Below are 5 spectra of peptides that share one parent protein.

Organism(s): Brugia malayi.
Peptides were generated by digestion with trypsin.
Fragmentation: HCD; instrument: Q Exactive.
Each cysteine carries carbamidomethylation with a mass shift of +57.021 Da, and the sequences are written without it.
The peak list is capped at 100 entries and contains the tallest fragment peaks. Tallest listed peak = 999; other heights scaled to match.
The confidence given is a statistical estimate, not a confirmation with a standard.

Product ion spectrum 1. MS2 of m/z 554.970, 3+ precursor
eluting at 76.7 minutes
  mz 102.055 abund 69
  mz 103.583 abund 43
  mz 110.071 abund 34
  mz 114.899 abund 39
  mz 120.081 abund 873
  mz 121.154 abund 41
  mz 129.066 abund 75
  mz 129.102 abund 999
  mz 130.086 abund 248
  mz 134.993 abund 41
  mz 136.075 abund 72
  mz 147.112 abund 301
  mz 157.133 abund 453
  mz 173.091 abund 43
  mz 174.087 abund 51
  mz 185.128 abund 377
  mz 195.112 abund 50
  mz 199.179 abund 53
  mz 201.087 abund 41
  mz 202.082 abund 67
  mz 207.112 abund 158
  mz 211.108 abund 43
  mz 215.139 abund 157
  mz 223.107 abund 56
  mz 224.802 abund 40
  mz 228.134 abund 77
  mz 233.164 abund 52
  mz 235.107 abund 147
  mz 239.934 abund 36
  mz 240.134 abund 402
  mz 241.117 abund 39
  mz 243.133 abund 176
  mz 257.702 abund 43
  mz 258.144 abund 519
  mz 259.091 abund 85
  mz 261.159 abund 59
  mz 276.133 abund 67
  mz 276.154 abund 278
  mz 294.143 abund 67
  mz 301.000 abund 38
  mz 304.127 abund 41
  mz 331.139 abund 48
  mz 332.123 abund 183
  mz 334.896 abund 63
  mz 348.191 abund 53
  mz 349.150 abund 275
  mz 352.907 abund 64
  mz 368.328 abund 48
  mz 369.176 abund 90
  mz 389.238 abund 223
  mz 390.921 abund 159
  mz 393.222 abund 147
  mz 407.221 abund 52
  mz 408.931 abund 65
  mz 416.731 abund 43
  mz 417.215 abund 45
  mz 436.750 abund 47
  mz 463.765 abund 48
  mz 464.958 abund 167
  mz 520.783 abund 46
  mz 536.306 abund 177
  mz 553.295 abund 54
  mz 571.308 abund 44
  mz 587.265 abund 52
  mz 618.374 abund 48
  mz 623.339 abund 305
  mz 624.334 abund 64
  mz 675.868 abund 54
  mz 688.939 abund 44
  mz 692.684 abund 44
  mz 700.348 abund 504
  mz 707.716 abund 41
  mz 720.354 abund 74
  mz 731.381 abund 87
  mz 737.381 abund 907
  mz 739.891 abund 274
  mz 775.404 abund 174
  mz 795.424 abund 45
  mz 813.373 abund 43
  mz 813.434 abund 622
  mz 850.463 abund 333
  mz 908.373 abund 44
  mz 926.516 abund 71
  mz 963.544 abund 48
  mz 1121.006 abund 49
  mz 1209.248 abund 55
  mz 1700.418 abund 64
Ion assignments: 147.11 y1, 276.15 y2, 389.24 y3, 536.31 y4, 623.34 y5, 737.38 y6, 850.46 y7, 963.54 y8, 739.89 y12++, 775.40 y13++, 185.13 b2, 571.31 b5, 700.35 b6, 813.43 b7, 407.22 b7++, 926.52 b8, 463.77 b8++, 520.78 b9++, 129.10 y1-H2O, 130.09 y1-NH3, 258.14 y2-H2O, 720.35 y6-NH3, 416.73 y7-H2O++, 731.38 y12-NH3++, 553.30 b5-H2O, 795.42 b7-H2O, 157.13 a2, 173.09 internal AE-CO, 174.09 internal NS-CO, 201.09 internal AE, 202.08 internal NS, 207.11 internal SF-CO, 215.14 internal EI-CO, 228.13 internal LN, 233.16 internal FL-CO, 235.11 internal SF, 243.13 internal EI, 259.09 internal EE, 261.16 internal FL, 331.14 internal NSF-H2O, 348.19 internal SFL, 349.15 internal NSF, 102.06 Imm-E, 120.08 Imm-F
Sequence: LAEKEEILNSFLEK, 99%

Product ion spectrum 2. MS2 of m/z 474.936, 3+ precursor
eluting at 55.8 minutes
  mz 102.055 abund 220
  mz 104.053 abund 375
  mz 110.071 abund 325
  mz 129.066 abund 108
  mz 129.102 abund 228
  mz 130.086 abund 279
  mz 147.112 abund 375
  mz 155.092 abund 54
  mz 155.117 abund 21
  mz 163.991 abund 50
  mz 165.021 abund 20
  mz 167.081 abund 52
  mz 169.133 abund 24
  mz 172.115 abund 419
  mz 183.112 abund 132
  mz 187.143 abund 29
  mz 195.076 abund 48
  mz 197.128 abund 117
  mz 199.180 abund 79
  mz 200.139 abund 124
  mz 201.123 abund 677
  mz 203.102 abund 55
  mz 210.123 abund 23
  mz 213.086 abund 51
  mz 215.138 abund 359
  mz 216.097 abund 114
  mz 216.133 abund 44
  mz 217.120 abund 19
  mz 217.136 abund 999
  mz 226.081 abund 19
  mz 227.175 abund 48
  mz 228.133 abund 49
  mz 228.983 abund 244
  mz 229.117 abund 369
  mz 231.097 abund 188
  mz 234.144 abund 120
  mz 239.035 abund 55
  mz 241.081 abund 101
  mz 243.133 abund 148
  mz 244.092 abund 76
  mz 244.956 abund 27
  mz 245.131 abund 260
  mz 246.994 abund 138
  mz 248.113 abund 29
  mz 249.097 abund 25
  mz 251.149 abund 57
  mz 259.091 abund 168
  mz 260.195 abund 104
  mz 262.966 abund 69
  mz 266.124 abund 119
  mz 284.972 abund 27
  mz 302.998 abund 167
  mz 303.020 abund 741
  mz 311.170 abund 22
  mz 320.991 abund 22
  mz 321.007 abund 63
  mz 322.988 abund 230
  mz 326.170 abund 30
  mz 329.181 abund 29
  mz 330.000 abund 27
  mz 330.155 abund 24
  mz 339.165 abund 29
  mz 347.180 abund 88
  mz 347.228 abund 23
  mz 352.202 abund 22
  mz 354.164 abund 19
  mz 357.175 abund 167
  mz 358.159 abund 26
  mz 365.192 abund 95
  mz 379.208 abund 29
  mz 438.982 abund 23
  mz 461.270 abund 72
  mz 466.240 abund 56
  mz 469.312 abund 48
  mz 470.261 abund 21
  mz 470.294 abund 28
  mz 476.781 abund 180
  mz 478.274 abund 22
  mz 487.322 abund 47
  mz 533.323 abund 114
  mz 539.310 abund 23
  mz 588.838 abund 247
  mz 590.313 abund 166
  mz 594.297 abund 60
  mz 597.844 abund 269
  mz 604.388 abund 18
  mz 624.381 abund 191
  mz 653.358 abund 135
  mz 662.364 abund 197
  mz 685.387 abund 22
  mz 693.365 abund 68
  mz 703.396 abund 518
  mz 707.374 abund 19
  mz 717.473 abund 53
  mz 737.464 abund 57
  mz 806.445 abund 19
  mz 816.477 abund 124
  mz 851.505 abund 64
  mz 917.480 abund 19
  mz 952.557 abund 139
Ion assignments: 147.11 y1, 260.20 y2, 487.32 y4, 624.38 y5, 737.46 y6, 851.51 y7, 952.56 y8, 476.78 y8++, 533.32 y9++, 597.84 y10++, 662.36 y11++, 229.12 b2, 358.16 b3, 129.10 y1-H2O, 130.09 y1-NH3, 469.31 y4-H2O, 470.29 y4-NH3, 588.84 y10-H2O++, 653.36 y11-H2O++, 201.12 a2, 311.17 internal ITN-H2O, 329.18 internal ITN, 365.19 internal NLH, 379.21 internal LHQ, 466.24 internal TNLH, 478.27 internal LHQV, 102.06 Imm-E, 110.07 Imm-H
Sequence: VEEITNLHQVIK, 99%

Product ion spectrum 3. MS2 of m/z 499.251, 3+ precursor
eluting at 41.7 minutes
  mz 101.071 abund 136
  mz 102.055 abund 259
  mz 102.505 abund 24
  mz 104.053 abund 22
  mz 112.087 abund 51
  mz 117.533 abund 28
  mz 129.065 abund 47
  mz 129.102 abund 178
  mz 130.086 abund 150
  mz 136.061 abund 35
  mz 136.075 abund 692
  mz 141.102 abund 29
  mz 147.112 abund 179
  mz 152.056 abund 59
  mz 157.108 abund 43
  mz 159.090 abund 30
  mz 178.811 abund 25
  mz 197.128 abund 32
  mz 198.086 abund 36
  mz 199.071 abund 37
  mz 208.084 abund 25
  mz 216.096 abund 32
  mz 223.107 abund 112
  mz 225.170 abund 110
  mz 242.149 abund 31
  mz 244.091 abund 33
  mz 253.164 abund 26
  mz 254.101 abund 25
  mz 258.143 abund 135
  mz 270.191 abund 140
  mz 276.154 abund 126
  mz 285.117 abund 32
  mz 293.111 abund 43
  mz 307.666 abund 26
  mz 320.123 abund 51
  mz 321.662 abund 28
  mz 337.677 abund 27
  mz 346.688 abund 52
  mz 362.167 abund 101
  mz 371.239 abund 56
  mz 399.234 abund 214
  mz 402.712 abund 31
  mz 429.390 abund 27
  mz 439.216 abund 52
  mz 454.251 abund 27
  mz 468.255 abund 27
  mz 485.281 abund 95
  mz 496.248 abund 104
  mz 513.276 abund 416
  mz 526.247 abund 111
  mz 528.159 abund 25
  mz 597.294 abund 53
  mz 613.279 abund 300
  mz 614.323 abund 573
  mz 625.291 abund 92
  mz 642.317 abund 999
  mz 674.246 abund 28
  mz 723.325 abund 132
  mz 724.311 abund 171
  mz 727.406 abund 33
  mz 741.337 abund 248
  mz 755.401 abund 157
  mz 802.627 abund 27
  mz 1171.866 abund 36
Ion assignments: 147.11 y1, 276.15 y2, 439.22 y3, 526.25 y4, 613.28 y5, 741.34 y6, 270.19 b2, 399.23 b3, 513.28 b4, 642.32 b5, 321.66 b5++, 755.40 b6, 129.10 y1-H2O, 130.09 y1-NH3, 258.14 y2-H2O, 723.33 y6-H2O, 724.31 y6-NH3, 362.17 y6-H2O++, 253.16 b2-NH3, 496.25 b4-NH3, 625.29 b5-NH3, 371.24 a3, 485.28 a4, 614.32 a5, 727.41 a6, 198.09 internal QS-H2O, 216.10 internal QS, 242.15 internal LQ, 244.09 internal EN, 293.11 internal YE, 101.07 Imm-Q, 102.06 Imm-E, 112.09 Imm-R-NH3, 136.08 Imm-Y
Sequence: RLENELQSSYEK, 99%

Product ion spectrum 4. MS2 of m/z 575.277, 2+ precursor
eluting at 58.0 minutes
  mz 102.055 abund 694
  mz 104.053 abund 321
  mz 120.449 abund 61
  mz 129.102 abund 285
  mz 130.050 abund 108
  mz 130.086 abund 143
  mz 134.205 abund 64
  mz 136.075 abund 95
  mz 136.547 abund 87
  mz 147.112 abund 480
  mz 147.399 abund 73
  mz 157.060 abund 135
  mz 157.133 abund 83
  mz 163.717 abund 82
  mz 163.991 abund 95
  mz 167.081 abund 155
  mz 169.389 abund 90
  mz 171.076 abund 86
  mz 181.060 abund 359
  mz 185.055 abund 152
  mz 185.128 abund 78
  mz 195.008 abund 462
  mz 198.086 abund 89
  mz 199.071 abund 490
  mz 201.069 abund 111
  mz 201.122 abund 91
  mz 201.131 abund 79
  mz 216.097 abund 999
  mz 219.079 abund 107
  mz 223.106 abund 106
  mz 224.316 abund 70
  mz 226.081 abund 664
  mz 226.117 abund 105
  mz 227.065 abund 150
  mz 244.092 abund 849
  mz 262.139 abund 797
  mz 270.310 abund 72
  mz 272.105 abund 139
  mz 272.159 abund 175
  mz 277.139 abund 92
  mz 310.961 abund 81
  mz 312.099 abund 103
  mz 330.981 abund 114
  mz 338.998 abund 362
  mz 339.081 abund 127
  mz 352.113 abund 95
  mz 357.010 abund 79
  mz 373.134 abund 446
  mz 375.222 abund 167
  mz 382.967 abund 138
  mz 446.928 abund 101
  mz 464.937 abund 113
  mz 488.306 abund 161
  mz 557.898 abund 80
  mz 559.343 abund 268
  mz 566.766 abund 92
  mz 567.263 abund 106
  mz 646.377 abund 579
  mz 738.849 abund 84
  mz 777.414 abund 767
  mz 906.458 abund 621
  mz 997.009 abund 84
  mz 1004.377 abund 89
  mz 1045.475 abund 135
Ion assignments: 147.11 y1, 262.14 y2, 375.22 y3, 488.31 y4, 559.34 y5, 646.38 y6, 777.41 y7, 906.46 y8, 244.09 b2, 373.13 b3, 129.10 y1-H2O, 130.09 y1-NH3, 226.08 b2-H2O, 227.07 b2-NH3, 216.10 a2, 566.77 prec-NH3++, 157.13 internal AL-CO, 185.13 internal AL, 201.07 internal MS-H2O, 219.08 internal MS, 272.16 internal SAL, 102.06 Imm-E, 104.05 Imm-M, 567.26 prec-NH3++ isotope
Sequence: NEEMSALLDK, 99%

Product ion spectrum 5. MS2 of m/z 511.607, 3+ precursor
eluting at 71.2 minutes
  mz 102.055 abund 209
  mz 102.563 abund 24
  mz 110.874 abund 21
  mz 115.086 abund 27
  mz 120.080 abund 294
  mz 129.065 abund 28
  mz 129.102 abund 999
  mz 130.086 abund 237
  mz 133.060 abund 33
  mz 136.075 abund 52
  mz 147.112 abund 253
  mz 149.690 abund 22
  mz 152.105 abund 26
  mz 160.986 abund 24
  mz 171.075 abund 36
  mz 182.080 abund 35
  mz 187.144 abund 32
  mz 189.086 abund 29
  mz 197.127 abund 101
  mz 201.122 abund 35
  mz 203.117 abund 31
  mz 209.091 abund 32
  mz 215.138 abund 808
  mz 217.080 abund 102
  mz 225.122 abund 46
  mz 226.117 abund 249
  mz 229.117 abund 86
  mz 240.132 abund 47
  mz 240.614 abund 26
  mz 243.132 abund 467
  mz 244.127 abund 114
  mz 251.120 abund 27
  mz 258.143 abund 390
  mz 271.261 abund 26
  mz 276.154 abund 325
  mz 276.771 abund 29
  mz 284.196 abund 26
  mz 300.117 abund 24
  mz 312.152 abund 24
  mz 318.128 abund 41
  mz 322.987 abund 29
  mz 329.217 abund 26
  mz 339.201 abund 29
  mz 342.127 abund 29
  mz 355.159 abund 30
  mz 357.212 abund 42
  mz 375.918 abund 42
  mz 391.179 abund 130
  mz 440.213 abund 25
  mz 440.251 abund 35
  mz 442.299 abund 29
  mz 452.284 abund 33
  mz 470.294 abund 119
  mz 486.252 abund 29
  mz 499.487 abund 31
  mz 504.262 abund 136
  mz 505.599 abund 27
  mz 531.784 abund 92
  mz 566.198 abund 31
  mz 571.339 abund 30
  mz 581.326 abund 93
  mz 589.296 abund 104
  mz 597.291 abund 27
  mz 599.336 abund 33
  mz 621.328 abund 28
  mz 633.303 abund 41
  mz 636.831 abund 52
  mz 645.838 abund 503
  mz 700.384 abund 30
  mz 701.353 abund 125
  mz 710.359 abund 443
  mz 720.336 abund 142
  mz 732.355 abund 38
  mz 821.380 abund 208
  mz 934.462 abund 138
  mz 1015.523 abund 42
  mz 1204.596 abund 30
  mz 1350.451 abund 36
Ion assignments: 147.11 y1, 276.15 y2, 391.18 y3, 504.26 y4, 633.30 y5, 720.34 y6, 821.38 y7, 934.46 y8, 531.78 y9++, 589.30 y10++, 645.84 y11++, 710.36 y12++, 243.13 b2, 599.34 b5, 129.10 y1-H2O, 130.09 y1-NH3, 258.14 y2-H2O, 486.25 y4-H2O, 636.83 y11-H2O++, 701.35 y12-H2O++, 225.12 b2-H2O, 581.33 b5-H2O, 215.14 a2, 571.34 a5, 505.60 prec-H2O+++, 171.08 internal TS-H2O, 189.09 internal TS, 201.12 internal LD-CO, 217.08 internal SE, 229.12 internal LD, 244.13 internal DK, 300.12 internal TSE-H2O, 318.13 internal TSE, 357.21 internal LDK, 470.29 internal LDKL, 102.06 Imm-E
Sequence: IELDKLTSEIDEK, 99%

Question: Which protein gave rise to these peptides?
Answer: TAR DNA-binding protein 43 N-terminal domain-containing protein (Bm9363, A0A4E9F1C6).